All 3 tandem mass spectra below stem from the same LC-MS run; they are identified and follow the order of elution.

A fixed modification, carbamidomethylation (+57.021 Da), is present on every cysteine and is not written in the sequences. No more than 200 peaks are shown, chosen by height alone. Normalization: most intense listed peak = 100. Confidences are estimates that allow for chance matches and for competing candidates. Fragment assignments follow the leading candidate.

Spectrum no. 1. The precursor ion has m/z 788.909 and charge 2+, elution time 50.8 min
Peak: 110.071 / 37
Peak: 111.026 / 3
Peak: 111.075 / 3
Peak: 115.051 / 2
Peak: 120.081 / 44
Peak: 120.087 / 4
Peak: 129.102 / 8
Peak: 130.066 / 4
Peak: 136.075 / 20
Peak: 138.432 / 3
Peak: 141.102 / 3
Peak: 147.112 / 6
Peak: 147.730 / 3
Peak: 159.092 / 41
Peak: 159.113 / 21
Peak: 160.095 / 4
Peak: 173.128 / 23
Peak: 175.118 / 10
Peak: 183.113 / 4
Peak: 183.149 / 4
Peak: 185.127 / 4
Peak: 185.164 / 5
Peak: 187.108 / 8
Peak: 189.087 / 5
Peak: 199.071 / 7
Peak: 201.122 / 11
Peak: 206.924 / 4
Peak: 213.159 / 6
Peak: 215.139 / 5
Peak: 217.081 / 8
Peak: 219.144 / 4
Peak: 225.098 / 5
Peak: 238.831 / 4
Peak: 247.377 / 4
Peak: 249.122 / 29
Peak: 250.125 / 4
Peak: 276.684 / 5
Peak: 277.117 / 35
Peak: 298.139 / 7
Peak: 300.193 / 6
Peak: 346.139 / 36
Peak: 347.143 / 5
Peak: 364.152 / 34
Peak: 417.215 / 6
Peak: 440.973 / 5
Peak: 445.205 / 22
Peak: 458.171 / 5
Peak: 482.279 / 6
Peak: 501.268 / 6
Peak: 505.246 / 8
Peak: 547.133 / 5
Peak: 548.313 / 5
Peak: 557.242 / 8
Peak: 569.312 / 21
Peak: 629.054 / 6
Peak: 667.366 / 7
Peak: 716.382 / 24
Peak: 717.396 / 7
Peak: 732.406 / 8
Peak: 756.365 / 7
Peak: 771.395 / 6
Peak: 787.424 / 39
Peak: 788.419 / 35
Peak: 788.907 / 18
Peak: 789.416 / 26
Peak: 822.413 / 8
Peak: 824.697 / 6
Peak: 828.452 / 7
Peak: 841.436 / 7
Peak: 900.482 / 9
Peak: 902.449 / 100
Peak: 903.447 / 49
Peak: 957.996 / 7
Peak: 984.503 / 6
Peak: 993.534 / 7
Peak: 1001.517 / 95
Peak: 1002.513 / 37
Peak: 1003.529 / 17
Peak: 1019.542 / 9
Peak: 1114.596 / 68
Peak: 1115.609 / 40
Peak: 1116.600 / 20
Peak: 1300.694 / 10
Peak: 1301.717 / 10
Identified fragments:
y1+ +R	175.118
y4+ +HVA	482.279
y5+ +S	569.312
y6+ +F	716.382
y8+ +DA	902.449
y9+ +V	1001.517
y10+ +L	1114.596
y12+ +SV	1300.694
b2+ +FE	277.117
b3+ +S	364.152
b3-H2O+	346.139
b4-H2O+	445.205
a2+	249.122
precursor++	788.907
int. SV-CO	159.113
int. VL-CO	185.164
int. SV	187.108
int. ES-CO	189.087
int. ES-H2O	199.071
int. VL	213.159
int. ES	217.081
int. SH	225.098
int. SVL	300.193
H immonium	110.071
F immonium	120.081
H immonium isotope	111.075
a2+ isotope	250.125
b3-H2O+ isotope	347.143
y8+ isotope	903.447
y9+ isotope	1002.513
y10+ isotope	1115.609
Match: FESVLVDAFSHVAR
Confidence in the match: 99%
Protein: Regulation of nuclear pre-mRNA domain-containing protein 1B (RPRD1B, Q9NQG5); Neutral mass: 1575.803 Da

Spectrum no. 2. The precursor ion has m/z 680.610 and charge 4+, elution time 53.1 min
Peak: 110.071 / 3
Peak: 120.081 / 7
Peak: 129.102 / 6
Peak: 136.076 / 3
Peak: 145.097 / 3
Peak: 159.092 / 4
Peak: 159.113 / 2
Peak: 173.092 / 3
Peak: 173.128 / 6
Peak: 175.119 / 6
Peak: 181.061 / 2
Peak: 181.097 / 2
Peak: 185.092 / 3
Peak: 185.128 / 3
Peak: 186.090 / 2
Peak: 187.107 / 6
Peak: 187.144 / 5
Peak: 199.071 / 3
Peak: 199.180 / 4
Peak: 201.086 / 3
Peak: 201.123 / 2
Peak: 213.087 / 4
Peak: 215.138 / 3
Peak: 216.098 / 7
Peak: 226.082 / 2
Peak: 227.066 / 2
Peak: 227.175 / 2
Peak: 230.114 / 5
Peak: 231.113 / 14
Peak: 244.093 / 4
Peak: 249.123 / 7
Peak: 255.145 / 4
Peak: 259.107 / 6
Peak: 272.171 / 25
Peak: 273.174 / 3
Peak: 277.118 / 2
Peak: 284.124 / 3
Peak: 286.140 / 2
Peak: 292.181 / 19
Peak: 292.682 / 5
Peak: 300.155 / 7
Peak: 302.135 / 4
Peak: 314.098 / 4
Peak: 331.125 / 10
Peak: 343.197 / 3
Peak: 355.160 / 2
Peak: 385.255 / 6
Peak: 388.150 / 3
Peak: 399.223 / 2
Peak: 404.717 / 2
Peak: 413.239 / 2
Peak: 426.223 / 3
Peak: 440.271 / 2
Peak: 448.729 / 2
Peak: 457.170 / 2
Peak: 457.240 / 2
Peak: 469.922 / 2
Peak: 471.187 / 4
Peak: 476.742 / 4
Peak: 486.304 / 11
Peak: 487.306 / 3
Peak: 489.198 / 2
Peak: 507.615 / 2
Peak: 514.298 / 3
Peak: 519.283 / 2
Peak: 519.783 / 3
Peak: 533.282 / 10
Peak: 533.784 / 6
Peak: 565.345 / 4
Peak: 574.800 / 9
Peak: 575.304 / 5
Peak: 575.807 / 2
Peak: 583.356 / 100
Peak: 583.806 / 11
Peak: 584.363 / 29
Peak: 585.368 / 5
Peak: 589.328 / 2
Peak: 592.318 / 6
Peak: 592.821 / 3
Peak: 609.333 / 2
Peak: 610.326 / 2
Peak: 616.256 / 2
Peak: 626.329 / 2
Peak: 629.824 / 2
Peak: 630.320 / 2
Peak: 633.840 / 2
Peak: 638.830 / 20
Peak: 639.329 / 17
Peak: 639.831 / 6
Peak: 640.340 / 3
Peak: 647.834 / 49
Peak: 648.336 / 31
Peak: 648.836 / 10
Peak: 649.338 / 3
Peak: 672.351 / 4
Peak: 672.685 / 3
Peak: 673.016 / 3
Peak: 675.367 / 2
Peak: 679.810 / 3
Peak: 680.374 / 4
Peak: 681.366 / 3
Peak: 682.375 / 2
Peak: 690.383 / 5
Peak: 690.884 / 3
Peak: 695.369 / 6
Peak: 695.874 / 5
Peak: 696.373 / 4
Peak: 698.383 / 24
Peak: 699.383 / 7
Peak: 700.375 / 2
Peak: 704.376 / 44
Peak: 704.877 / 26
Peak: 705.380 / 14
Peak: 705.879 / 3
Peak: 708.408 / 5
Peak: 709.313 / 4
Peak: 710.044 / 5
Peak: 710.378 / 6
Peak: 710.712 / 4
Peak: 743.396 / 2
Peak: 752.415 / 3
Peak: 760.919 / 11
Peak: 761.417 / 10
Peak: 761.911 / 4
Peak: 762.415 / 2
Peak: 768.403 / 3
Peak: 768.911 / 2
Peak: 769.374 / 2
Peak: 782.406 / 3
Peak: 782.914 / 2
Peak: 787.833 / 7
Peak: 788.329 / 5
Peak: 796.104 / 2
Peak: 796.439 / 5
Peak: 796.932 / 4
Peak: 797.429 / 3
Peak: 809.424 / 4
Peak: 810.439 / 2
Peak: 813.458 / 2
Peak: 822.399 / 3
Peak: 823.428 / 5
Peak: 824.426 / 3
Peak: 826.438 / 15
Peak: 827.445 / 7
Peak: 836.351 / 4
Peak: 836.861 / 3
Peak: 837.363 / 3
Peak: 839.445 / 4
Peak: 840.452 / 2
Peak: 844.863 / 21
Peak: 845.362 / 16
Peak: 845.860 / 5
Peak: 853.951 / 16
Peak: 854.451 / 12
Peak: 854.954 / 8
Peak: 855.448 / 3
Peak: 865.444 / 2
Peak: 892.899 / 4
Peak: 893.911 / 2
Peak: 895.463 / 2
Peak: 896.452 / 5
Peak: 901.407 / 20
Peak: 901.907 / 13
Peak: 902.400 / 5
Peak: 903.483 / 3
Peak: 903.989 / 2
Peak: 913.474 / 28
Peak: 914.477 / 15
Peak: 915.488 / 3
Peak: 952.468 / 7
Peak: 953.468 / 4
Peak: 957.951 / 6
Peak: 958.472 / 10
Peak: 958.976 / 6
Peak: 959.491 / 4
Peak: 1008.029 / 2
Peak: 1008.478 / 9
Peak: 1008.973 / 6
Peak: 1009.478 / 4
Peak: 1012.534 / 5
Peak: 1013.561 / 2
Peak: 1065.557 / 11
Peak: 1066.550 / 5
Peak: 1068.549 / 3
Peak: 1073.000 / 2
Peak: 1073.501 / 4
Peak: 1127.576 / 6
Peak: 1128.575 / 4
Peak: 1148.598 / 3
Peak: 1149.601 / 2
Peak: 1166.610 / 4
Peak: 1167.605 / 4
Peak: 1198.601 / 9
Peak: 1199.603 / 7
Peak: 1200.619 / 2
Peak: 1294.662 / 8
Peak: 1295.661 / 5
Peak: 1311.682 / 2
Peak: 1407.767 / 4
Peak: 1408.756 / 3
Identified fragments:
y1+ +R	175.119
y2+ +P	272.171
y3+ +L	385.255
y4+ +T	486.304
y5+ +P	583.356
y5++	292.181
y6+ +D	698.383
y7+ +Q	826.438
y8+ +S	913.474
y8++	457.240
y9+ +V	1012.534
y10+ +D	1127.576
y11+ +A	1198.601
y12+ +I	1311.682
y23++++	648.336
b5+	609.333
b6+ +V	708.408
b7+ +D	823.428
b8+ +E	952.468
b8++	476.742
b9+ +L	1065.557
b9++	533.282
b10+ +T	1166.610
b10++	583.806
b11+ +Q	1294.662
b11++	647.834
b12++ +I	704.376
b12+++	469.922
b13++ +I	760.919
b13+++	507.615
b14++ +A	796.439
b15++ +D	853.951
b16++ +V	903.483
b19++ +SQD	1068.549
y2-NH3+	255.145
y5-H2O+	565.345
y7-H2O++	404.717
y8-H2O+	895.463
y8-NH3+	896.452
y8-NH3++	448.729
y14-NH3++	768.403
b10-H2O+	1148.598
b10-H2O++	574.800
b11-H2O++	638.830
b12-H2O++	695.369
int. VS-CO	159.113
int. DP-CO	185.092
int. IA	185.128
int. VS	187.107
int. IT-CO	187.144
int. II-CO	199.180
int. DP	213.087
int. IT	215.138
int. SQ	216.098
int. II	227.175
int. TQ	230.114
int. QD	244.093
int. DVS-H2O	284.124
int. ADV	286.140
int. IAD	300.155
int. DVS	302.135
int. SQD	331.125
int. LTQ	343.197
int. IADV	399.223
int. IIAD	413.239
H immonium	110.071
y2+ isotope	273.174
y5++ isotope	292.682
y4+ isotope	487.306
b9++ isotope	533.784
b10-H2O++ isotope	575.304
b10-H2O++ 2nd isotope	575.807
y5+ isotope	584.363
y5+ 2nd isotope	585.368
b11-H2O++ isotope	639.329
b11-H2O++ 2nd isotope	639.831
b12-H2O++ isotope	695.874
b12-H2O++ 2nd isotope	696.373
y6+ isotope	699.383
b12++ isotope	704.877
b12++ 2nd isotope	705.380
b12++ 3rd isotope	705.879
b13++ isotope	761.417
y14-NH3++ isotope	768.911
b7+ isotope	824.426
y7+ isotope	827.445
b15++ isotope	854.451
b15++ 2nd isotope	854.954
b16++ isotope	903.989
y8+ isotope	914.477
y8+ 2nd isotope	915.488
b8+ isotope	953.468
y10+ isotope	1128.575
b10-H2O+ isotope	1149.601
b10+ isotope	1167.605
y11+ isotope	1199.603
b11+ isotope	1295.661
Match: KITHEVDELTQIIADVSQDPTLPR isolated at M+1
Confidence in the match: 90%
Protein: DNA-directed RNA polymerase II subunit RPB9 (POLR2I, P36954); Neutral mass: 2718.411 Da (M+1 peak)

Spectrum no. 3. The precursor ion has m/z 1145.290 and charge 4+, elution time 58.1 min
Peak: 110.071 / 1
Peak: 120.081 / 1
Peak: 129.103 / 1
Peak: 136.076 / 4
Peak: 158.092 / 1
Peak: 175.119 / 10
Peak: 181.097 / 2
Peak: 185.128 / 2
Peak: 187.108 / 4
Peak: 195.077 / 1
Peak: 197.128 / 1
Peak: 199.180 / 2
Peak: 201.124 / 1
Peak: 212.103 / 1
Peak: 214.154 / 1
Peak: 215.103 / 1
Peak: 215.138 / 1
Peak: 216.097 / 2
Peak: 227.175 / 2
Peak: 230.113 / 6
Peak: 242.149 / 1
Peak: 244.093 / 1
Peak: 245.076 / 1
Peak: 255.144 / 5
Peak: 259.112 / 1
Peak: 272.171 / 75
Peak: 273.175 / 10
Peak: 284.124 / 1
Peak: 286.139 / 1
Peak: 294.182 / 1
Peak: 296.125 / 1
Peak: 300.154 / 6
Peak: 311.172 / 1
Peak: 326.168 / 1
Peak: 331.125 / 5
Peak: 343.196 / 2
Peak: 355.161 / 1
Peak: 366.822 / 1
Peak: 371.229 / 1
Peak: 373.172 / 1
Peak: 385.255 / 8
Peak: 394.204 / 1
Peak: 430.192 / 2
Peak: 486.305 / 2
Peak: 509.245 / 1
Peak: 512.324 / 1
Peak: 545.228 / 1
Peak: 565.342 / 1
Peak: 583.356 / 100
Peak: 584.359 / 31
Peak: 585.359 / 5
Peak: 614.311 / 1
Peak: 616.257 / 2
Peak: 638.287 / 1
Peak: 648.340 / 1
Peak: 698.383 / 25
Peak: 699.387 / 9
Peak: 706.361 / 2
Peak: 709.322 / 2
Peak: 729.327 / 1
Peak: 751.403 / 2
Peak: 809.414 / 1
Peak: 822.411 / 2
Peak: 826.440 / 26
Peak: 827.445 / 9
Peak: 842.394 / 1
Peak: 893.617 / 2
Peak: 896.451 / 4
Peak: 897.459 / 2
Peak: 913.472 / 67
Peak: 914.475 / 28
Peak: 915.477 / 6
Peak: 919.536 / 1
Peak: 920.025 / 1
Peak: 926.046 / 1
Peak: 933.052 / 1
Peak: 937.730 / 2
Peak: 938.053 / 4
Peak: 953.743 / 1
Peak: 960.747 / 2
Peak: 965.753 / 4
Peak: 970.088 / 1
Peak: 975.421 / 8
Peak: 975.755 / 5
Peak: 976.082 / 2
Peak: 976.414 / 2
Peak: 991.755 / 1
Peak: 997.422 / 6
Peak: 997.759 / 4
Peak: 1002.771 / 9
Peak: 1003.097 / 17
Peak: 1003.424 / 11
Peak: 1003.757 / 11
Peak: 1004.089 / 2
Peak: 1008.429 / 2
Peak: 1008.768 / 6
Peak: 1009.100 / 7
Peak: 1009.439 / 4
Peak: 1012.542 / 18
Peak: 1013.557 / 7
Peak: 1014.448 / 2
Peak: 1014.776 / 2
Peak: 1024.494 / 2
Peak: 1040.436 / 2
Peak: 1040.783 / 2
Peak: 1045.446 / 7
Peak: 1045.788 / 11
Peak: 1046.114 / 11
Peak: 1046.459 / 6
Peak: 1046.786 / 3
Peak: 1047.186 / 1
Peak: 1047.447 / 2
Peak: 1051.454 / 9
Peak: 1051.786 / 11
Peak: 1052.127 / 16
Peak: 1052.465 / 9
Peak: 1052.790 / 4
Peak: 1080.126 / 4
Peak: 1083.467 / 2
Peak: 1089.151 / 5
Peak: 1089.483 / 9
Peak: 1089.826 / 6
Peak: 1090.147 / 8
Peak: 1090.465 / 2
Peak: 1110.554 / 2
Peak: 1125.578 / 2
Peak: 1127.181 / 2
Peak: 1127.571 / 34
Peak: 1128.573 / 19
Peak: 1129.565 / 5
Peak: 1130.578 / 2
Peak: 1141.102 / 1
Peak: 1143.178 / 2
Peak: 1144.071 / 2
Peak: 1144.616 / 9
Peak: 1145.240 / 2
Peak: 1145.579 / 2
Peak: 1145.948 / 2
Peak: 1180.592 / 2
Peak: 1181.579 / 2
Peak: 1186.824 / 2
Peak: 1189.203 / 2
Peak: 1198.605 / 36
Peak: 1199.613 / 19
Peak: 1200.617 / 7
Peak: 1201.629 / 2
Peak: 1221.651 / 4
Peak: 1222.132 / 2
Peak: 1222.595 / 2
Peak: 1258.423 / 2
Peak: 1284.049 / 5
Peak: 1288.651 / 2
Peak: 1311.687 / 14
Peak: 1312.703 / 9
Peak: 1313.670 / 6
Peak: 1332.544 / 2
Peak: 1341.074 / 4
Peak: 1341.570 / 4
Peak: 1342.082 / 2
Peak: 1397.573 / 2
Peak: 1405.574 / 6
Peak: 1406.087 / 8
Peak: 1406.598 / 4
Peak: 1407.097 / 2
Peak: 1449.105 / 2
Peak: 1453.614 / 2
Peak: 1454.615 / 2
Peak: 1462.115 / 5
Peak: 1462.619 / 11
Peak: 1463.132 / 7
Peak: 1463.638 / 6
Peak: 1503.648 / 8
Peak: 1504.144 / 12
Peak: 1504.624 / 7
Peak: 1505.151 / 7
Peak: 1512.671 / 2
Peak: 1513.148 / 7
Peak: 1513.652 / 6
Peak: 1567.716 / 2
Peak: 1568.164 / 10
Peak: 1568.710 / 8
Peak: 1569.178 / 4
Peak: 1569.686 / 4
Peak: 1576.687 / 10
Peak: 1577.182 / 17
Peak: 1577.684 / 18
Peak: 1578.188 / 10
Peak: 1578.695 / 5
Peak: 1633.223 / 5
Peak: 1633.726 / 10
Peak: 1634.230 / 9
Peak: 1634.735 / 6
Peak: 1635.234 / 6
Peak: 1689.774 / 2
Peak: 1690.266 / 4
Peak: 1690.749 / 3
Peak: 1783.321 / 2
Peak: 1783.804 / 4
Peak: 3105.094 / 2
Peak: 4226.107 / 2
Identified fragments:
y1+ +R	175.119
y2+ +P	272.171
y3+ +L	385.255
y4+ +T	486.305
y5+ +P	583.356
y6+ +D	698.383
y7+ +Q	826.440
y8+ +S	913.472
y9+ +V	1012.542
y10+ +D	1127.571
y11+ +A	1198.605
y12+ +I	1311.687
b17++	1051.454
y1-NH3+	158.092
y2-NH3+	255.144
y5-H2O+	565.342
y7-NH3+	809.414
y8-NH3+	896.451
y11-H2O+	1180.592
y11-NH3+	1181.579
int. IA	185.128
int. VS	187.108
int. IT-H2O	197.128
int. II-CO	199.180
int. TQ-H2O	212.103
int. QI-CO	214.154
int. VD	215.103
int. IT	215.138
int. SQ	216.097
int. II	227.175
int. TQ	230.113
int. QI	242.149
int. QD	244.093
int. DE	245.076
int. ADV	286.139
int. IAD	300.154
int. SQD	331.125
int. LTQ	343.196
int. ADVS	373.172
int. DVSQ	430.192
H immonium	110.071
Y immonium	136.076
y2+ isotope	273.175
y5+ isotope	584.359
y5+ 2nd isotope	585.359
y6+ isotope	699.387
y7+ isotope	827.445
y8-NH3+ isotope	897.459
y8+ isotope	914.475
y8+ 2nd isotope	915.477
y10+ isotope	1128.573
y11+ isotope	1199.613
y11+ 2nd isotope	1200.617
y11+ 3rd isotope	1201.629
Match: CDYQQEADNSCIYVNKITHEVDELTQIIADVSQDPTLPR
Confidence in the match: 90%
Protein: DNA-directed RNA polymerase II subunit RPB9 (POLR2I, P36954); Neutral mass: 4577.131 Da

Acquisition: The sample originates from Homo sapiens. Fragmentation was done with HCD.